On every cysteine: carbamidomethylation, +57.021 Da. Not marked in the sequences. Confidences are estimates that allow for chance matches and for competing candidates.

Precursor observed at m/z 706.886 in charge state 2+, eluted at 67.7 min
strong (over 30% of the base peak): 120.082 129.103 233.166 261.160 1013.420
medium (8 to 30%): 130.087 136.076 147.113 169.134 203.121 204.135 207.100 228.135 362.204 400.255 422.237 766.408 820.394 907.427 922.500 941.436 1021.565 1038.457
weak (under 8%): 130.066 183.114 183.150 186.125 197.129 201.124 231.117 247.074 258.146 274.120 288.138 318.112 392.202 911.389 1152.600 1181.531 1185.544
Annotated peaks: y1 147.11, y3 362.20, y7 766.41, y9 922.50, y10 1021.57, y11 1152.60, b2 261.16, b3 392.20, y1-H2O 129.10, y1-NH3 130.09, y2-NH3 258.15, a2 233.17, int(LS-H2O) 183.11, int(LS) 201.12, int(MV-CO) 203.12, int(MV) 231.12, int(MVG) 288.14, imm. F 120.08
Best match: FIMVGVGSFLSQK
Confidence: 99%
PTMs: none; Chemical formula: C66H105N15O17S; Intensity explained: 62%; Backbone bonds with an ion: 6 of 12; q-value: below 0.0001; Source protein: PilZ domain-containing protein (FUT82_13145, A0A0B7GVR4); Residues: 192-204; Residues the ladder does not order: F1-I2, G5-V6, G7-L10, S11-Q12

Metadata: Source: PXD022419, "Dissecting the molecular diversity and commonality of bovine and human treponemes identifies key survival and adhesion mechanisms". Sample details: material: cell pellet. Digested with trypsin. The spectra were recorded on Q Exactive.